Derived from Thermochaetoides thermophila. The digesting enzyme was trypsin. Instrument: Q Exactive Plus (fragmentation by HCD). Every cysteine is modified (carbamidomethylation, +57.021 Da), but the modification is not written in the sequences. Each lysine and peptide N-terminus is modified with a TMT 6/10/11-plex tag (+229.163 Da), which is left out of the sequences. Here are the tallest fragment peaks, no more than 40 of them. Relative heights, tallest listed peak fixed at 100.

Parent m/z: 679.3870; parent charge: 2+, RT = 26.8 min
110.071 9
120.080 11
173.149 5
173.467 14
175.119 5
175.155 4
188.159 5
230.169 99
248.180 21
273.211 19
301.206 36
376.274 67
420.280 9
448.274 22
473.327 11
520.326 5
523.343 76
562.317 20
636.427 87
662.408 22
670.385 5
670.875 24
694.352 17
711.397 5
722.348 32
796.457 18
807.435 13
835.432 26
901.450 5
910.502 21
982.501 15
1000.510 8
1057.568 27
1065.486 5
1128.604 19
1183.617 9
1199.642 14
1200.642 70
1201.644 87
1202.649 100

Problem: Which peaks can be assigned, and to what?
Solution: 376.274 (y1 +K) | 523.343 (y2 +F) | 636.427 (y3 +I) | 796.457 (y4 +C) | 910.502 (y5 +N) | 1057.568 (y6 +F) | 301.206 (b1 +A) | 448.274 (b2 +F) | 562.317 (b3 +N) | 722.348 (b4 +C) | 835.432 (b5 +I) | 982.501 (b6 +F) | 273.211 (a1) | 420.280 (a2) | 694.352 (a4) | 807.435 (a5) | 670.385 (precursor-H2O^2) | 670.875 (precursor-NH3^2) | 120.080 (imm. F) | 230.169 (whole tag)

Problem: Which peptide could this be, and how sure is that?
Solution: AFNCIFK (confidence 99%)

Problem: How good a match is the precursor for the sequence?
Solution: By calculation the m/z is 679.3888, which means an error of -2.6 ppm.

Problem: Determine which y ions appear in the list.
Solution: y1, y2, y3, y4, y5 and y6.

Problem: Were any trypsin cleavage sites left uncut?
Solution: Count: 0.